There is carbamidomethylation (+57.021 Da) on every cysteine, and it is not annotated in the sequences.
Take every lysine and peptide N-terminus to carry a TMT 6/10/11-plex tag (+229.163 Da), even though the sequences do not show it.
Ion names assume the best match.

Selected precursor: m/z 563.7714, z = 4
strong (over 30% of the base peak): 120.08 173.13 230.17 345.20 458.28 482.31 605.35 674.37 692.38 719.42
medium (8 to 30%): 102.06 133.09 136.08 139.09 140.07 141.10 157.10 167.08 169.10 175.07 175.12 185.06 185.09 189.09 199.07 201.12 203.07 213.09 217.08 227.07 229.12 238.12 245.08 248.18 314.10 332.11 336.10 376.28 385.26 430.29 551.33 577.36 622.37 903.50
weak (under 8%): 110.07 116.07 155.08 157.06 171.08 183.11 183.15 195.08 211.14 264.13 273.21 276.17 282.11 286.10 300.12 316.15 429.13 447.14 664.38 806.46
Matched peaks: 175.12 -> y1 +R, 385.26 -> y3 +PL, 482.31 -> y4 +P, 345.20 -> b1 +D, 458.28 -> b2 +L, 605.35 -> b3 +F, 692.38 -> b4 +S, 551.33 -> y5-98, 276.17 -> y5-98^2, 316.15 -> y5-18^2, 622.37 -> y6-98, 719.42 -> y7-98, 806.46 -> y8-98, 903.50 -> y9-98, 674.37 -> b4-18, 430.29 -> a2, 577.36 -> a3, 664.38 -> a4, 141.10 -> int. PA-28, 157.10 -> int. PS-28, 167.08 -> int. PS-18, 169.10 -> int. PA, 173.13 -> int. SL-28, 175.07 -> int. DS-28, 183.11 -> int. SL-18, 183.15 -> int. PL-28, 185.06 -> int. DS-18, 185.09 -> int. PS, 189.09 -> int. SE-28, 199.07 -> int. SE-18, 201.12 -> int. SL, 203.07 -> int. DS, 211.14 -> int. PL, 213.09 -> int. DP, 217.08 -> int. SE, 227.07 -> int. ED-18, 229.12 -> int. LD, 245.08 -> int. ED, 282.11 -> int. DPS-18, 300.12 -> int. DPS, 314.10 -> int. DSE-18, 332.11 -> int. DSE, 336.10 -> int. PAS(ph), 447.14 -> int. DSED, 102.06 -> imm E, 120.08 -> imm F, 230.17 -> tag ion
Candidate: DLFSLDSEDPSPAS(ph)PPLR, 99%
Modified residues: phosphorylation on S14
Chemical formula: C93[13C]4H152N22[15N]O36P
Calculated monoisotopic mass: 2251.0612 Da
Explained intensity: 85%
Taxon: Homo sapiens
Precursor neutral mass: 2251.056 Da

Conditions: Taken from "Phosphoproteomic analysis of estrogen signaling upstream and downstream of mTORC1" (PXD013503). Sample organism: Homo sapiens. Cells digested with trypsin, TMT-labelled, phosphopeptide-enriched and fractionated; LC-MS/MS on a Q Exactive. Sample conditions: strain: MCF-7; material: cells; mixed conditions: estrogen; estrogen plus rapamycin. The mass spectrometer was Q Exactive.